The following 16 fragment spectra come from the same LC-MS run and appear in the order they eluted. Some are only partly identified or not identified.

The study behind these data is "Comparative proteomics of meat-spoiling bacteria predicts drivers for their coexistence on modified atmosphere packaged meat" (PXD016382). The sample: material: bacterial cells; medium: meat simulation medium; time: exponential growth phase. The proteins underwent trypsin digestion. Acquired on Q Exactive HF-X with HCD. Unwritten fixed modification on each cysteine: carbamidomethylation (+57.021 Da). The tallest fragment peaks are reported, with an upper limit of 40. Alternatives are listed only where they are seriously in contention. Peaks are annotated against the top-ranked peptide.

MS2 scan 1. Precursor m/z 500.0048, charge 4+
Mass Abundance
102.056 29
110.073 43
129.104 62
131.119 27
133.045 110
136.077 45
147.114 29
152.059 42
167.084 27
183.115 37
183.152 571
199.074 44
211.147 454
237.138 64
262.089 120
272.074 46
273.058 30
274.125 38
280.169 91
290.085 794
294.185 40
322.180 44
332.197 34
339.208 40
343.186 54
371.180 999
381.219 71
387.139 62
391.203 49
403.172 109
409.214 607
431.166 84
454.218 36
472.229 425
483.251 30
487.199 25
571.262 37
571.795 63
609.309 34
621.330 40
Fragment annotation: y1 147.114, y3 332.197, y5 609.309, b2 237.138, b10 2+ 571.795, b11 2+ 621.330, y1-H2O 129.104, Imm-E 102.056, Imm-H 110.073, Imm-Y 136.077
Suggested sequence: VHVHTERPGEVM(+15.99)NYGQK
Probability correct: 90%
Bond coverage: 6 of 16
Order not fixed by the main ion series: V1-H2, V3-E10, N13-Y14, G15-Q16

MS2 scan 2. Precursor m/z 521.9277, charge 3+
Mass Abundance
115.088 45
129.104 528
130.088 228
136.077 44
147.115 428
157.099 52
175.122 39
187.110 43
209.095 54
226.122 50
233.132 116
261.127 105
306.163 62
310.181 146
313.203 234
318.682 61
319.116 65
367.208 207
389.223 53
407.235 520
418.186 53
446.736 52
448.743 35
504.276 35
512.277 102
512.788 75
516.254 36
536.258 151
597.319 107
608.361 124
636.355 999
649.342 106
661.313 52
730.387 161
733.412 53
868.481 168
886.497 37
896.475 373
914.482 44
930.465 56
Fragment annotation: y1 175.122, y2 306.163, y4 536.258, y5 649.342, y6 2+ 389.223, y7 2+ 446.736, y11 2+ 661.313, y3-NH3 418.186, b2-NH3 226.122, precursor-NH3 3+ 516.254
Suggested sequence: NKENADDKITEMR
Probability correct: 90%
Bond coverage: 7 of 12
From protein: Serine--tRNA ligase (serS, A0AAW8RA39)
Residues: 65-77
Order not fixed by the main ion series: N1-K2, E3-D6, T10-E11
Likely interfering peptide: GVRPPEPYK, 2+, precursor 521.80. Ions: y1 147.115, b2 157.099, y2 310.181, b3 313.203, y3 407.235, b6 636.355, y6 730.387, b7 733.412, b8 896.475

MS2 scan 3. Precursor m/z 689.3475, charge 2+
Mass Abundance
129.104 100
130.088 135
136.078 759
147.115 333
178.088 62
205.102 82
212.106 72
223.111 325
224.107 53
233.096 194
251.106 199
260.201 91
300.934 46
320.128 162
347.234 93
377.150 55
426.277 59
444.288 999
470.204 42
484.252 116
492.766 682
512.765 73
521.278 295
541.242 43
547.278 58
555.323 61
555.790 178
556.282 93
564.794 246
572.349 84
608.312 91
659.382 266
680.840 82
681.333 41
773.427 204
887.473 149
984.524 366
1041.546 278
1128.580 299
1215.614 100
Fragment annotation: y1 147.115, b2 233.096, y1-NH3 130.088, a2 205.102
Suggested sequence: MTEDNGKLDQVK
Probability correct: 60%

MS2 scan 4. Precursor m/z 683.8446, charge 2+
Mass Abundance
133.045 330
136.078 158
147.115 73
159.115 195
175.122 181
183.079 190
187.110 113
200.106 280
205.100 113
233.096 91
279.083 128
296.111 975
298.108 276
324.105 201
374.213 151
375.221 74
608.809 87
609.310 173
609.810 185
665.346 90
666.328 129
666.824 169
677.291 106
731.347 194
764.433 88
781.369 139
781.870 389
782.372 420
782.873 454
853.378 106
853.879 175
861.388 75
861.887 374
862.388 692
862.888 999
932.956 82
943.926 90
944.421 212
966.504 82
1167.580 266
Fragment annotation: y1 147.115, y8 966.504, y10 1167.580, b2 200.106, y6-NH3 2+ 374.213, b2-NH3 183.079, Imm-Y 136.078
Suggested sequence: AQSNSDYQVNLK
Probability correct: 90%
Bond coverage: 3 of 11
Order not fixed by the main ion series: A1-Q2, S3-N4, S5-L11

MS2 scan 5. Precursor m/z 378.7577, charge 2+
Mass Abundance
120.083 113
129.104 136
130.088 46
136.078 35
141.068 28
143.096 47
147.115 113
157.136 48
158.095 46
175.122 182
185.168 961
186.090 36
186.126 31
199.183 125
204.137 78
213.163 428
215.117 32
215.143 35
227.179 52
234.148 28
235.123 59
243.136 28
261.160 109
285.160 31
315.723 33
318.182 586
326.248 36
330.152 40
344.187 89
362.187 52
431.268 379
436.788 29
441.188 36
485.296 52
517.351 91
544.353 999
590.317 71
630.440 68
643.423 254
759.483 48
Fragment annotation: y1 147.115, y2 204.137, y3 261.160, y4 318.182, y5 431.268, y6 544.353, y7 643.423, b2 213.163, b3 326.248, y1-H2O 129.104, y1-NH3 130.088, y2-H2O 186.126, a2 185.168, int II-CO 199.183, int II 227.179, int IGGG 285.160
Suggested sequence: IVIIGGGK
Probability correct: 99%
Bond coverage: 7 of 7
From protein: Alanine dehydrogenase (ald, A0AAW8RA40)
Residues: 170-177
Order not fixed by the main ion series: none

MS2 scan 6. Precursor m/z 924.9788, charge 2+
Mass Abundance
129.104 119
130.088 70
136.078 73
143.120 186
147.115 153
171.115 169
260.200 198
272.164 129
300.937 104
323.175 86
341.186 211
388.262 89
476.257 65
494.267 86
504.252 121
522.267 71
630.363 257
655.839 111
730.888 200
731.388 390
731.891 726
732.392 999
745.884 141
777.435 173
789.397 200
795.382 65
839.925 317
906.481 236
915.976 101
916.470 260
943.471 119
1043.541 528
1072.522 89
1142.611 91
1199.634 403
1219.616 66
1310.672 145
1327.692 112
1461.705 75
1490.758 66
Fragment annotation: y1 147.115, y2 260.200, y3 388.262, y5 630.363, y6 777.435, y7 906.481, y8 1043.541, y9 1142.611, y10 1199.634, y11 1327.692, y12 1490.758, y12 2+ 745.884, y13 2+ 789.397, y14 2+ 839.925, b2 171.115, b3 272.164, b5 522.267, b9 943.471, b10 1072.522, b13 1461.705, b14 2+ 795.382, y1-H2O 129.104, y1-NH3 130.088, y11-NH3 1310.672, y11-NH3 2+ 655.839, b4-H2O 341.186, b5-H2O 504.252, a2 143.120, a5 494.267, precursor-H2O 2+ 915.976, precursor-NH3 2+ 916.470, Imm-Y 136.078
Suggested sequence: GITSYQGVHEFNQQLK
Probability correct: 99%
Bond coverage: 13 of 15
From protein: isochorismate synthase (MX635_02480, A0AAW8RAE1)
Residues: 76-91
Order not fixed by the main ion series: G1-I2, N12-Q13

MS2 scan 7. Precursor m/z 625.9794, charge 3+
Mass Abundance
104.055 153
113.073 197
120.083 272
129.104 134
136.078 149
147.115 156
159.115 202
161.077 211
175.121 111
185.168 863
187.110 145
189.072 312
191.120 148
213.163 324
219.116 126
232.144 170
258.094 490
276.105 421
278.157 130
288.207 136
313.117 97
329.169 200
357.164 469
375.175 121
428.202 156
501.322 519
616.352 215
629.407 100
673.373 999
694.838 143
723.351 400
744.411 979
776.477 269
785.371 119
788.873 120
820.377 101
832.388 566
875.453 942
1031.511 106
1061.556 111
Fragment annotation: y1 147.115, y2 278.157, y6 820.377, y11 2+ 694.838, y12 2+ 723.351, y13 2+ 788.873, y14 2+ 832.388, b2 213.163, y1-H2O 129.104, a2 185.168, int SMG-H2O 258.094, int SMG 276.105, Imm-M 104.055, Imm-F 120.083
Suggested sequence: VLSMGPEDVKHFEEMK
Probability correct: 90%
Bond coverage: 7 of 15
Order not fixed by the main ion series: V1-L2, P6-K10, H11-E14

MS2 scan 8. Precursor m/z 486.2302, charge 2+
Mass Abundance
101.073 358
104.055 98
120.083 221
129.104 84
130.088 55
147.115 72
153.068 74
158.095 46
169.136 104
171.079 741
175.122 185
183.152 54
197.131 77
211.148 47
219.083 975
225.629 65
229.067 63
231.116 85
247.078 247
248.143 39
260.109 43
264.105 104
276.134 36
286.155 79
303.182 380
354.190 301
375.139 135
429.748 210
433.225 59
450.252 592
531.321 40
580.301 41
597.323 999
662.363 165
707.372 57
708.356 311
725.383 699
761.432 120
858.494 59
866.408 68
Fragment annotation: y1 175.122, y3 303.182, y4 450.252, y4 2+ 225.629, y5 597.323, y6 725.383, b2 247.078, b3 375.139, y1-NH3 158.095, y3-NH3 286.155, y4-NH3 433.225, y5-NH3 580.301, y6-NH3 708.356, b2-H2O 229.067, a2 219.083, int MQ 260.109, Imm-Q 101.073, Imm-M 104.055, Imm-F 120.083
Suggested sequence: DMQFFGAR
Probability correct: 99%
Bond coverage: 5 of 7
Order not fixed by the main ion series: D1-M2, G6-A7

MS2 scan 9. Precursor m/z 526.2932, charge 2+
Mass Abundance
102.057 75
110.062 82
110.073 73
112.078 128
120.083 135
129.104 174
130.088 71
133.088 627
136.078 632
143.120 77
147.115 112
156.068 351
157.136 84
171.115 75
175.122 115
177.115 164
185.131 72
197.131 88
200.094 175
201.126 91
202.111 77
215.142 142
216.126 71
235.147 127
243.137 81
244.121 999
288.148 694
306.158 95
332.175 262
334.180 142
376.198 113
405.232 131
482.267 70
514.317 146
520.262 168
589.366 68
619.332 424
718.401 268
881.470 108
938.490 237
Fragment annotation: y1 175.122, y3 405.232, y4 520.262, y5 619.332, y6 718.401, y7 881.470, y8 938.490, b2 171.115, b3 334.180, a2 143.120, Imm-Y 136.078
Suggested sequence: LGYVVDMVR
Probability correct: 99%
Bond coverage: 7 of 8
From protein: Lipoprotein signal peptidase (lspA, A0A2R8A054)
Residues: 107-115
Order not fixed by the main ion series: M7-V8

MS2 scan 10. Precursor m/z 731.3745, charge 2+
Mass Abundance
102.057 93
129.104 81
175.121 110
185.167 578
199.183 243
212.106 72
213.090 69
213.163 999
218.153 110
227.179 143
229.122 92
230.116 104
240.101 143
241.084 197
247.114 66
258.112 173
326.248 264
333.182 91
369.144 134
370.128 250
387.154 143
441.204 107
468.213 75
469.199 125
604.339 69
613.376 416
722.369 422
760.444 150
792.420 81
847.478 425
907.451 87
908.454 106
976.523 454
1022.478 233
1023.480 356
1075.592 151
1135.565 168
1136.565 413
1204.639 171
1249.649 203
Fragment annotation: y1 175.121, y5 613.376, y6 760.444, y7 847.478, y8 976.523, y9 1075.592, y10 1204.639, b2 258.112, b3 387.154, b2-H2O 240.101, b2-NH3 241.084, b3-H2O 369.144, b3-NH3 370.128, b4-H2O 468.213, b4-NH3 469.199, a2 230.116, precursor-H2O 2+ 722.369, int EV 229.122, Imm-E 102.057
Suggested sequence: QEEVESFPELVR
Probability correct: 99%
Bond coverage: 7 of 11
Order not fixed by the main ion series: Q1-E2, P8-V11
Likely interfering peptide: VLILDDSTSALDAK, 2+, precursor 730.91. Ions: b2 213.163, y2 218.153, b3 326.248, y3 333.182, y6 604.339, y8 792.420, y9 907.451, y10 1022.478, y11 1135.565

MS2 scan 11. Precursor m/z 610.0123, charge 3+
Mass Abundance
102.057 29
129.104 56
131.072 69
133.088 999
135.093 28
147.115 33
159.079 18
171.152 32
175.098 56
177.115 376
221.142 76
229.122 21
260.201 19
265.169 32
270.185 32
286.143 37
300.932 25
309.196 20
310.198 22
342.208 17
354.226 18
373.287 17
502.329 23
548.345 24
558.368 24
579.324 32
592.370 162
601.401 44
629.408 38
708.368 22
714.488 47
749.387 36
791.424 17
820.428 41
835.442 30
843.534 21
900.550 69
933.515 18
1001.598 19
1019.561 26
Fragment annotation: y1 147.115, y2 260.201, y3 373.287, y4 502.329, y5 601.401, y6 714.488, y7 843.534, y8 900.550, y9 1001.598, y1-H2O 129.104, b5-H2O 579.324, b6-H2O 708.368, a1 102.057
Suggested sequence: EEKPIETTGELVEIIK
Probability correct: 90%
Bond coverage: 9 of 15
Order not fixed by the main ion series: E1-T7

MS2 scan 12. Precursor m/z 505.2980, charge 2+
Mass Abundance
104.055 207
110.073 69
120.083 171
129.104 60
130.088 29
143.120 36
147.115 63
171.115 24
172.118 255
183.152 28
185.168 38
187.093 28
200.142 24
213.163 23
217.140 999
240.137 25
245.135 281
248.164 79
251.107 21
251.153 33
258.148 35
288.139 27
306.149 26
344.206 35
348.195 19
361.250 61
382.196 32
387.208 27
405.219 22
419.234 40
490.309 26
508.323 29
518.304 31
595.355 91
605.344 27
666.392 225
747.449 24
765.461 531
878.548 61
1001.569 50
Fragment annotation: y1 147.115, y2 248.164, y3 361.250, y4 508.323, y5 595.355, y6 666.392, y7 765.461, y8 878.548, b2 245.135, b3 344.206, y1-H2O 129.104, y1-NH3 130.088, y4-H2O 490.309, y7-H2O 747.449, a2 217.140, int VA-CO 143.120, int VA 171.115, int IV-CO 185.168, int IV 213.163, int VAS-H2O 240.137, int VAS 258.148, int ASF-H2O 288.139, int ASF 306.149, int SFL 348.195, int VASF 405.219, int ASFL 419.234, Imm-M 104.055, Imm-F 120.083
Suggested sequence: MIVASFLTK
Probability correct: 99%
Bond coverage: 8 of 8
Order not fixed by the main ion series: none

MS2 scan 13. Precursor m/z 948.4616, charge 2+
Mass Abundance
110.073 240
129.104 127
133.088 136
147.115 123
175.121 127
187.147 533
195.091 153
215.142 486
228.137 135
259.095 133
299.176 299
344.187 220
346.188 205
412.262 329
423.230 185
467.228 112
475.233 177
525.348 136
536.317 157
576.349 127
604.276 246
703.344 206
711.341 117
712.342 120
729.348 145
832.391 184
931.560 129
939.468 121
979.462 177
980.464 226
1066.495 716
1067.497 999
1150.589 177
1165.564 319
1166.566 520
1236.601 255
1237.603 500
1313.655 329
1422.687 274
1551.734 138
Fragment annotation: y1 147.115, y9 931.560, b2 195.091, precursor-H2O 2+ 939.468, Imm-H 110.073
Suggested sequence: HGDEAYYEELIASTGIK
Probability correct: 60%

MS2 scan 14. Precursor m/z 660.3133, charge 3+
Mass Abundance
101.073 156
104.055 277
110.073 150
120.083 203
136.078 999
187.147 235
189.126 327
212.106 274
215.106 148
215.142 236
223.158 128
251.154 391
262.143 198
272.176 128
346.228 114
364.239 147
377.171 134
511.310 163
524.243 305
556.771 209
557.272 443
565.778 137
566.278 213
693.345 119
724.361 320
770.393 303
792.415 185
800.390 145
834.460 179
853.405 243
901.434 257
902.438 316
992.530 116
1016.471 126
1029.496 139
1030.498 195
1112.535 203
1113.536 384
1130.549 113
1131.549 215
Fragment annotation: y2 262.143, y3 377.171, y4 524.243, y6 724.361, y7 853.405, y8 1016.471, b7 800.390, Imm-F 120.083, Imm-Y 136.078
Suggested sequence: EKENIADYYESIFDDK
Probability correct: 90%
Bond coverage: 7 of 15
From protein: Insulinase family protein (CKN69_12495, A0A5F0MDD5)
Residues: 133-148
Order not fixed by the main ion series: E1-D7, S11-I12, D15-K16

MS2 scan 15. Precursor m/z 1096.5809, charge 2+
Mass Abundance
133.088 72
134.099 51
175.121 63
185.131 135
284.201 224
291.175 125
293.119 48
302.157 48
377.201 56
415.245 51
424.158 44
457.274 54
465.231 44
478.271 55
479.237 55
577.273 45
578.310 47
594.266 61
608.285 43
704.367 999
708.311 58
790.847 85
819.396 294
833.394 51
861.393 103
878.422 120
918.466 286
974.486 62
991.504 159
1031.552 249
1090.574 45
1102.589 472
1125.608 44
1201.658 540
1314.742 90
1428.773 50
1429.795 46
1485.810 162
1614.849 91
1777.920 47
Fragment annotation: y1 175.121, y4 478.271, y6 704.367, y7 819.396, y8 918.466, y9 1031.552, y10 1102.589, y11 1201.658, y12 1314.742, y14 1485.810, y15 1614.849, y16 1777.920, b2 185.131, b3 284.201, b4 415.245, b5 578.310, b8 878.422, b9 991.504, b10 1090.574, b8-NH3 861.393, b9-NH3 974.486, int YE 293.119, int AVM 302.157, int MYE 424.158
Suggested sequence: IAVMYEGNIVAIVDPETTTR
Probability correct: 99%
Bond coverage: 14 of 19
Order not fixed by the main ion series: I1-A2, G7-N8, P15-E16

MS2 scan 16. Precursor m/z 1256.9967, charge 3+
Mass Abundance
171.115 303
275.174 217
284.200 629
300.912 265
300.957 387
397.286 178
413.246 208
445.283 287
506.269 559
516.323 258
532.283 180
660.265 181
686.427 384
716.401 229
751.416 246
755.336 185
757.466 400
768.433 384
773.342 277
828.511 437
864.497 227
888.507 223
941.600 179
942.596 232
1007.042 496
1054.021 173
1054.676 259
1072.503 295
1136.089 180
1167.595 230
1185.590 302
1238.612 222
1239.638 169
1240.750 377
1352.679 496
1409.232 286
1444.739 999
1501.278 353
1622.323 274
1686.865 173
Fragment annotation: y2 275.174, y4 532.283, y6 716.401, y17 2+ 1054.021, y22 2+ 1352.679, y23 2+ 1409.232, y24 2+ 1444.739, y25 2+ 1501.278, y27 2+ 1622.323, y28 2+ 1686.865, b2 171.115, b3 284.200, b4 397.286, b7 768.433, b7-NH3 751.416, b8-NH3 864.497
Suggested sequence: VALLENQIAINQELLETFRDEQELQDAIQEQK
Probability correct: 90%
Bond coverage: 12 of 31
From protein: YhaN AAA domain-containing protein (CKN69_08470, A0A7Z8CYC6)
Residues: 710-741
Order not fixed by the main ion series: V1-A2, N6-Q7, N11-L15, E16-D26, A27-I28, Q29-E30, Q31-K32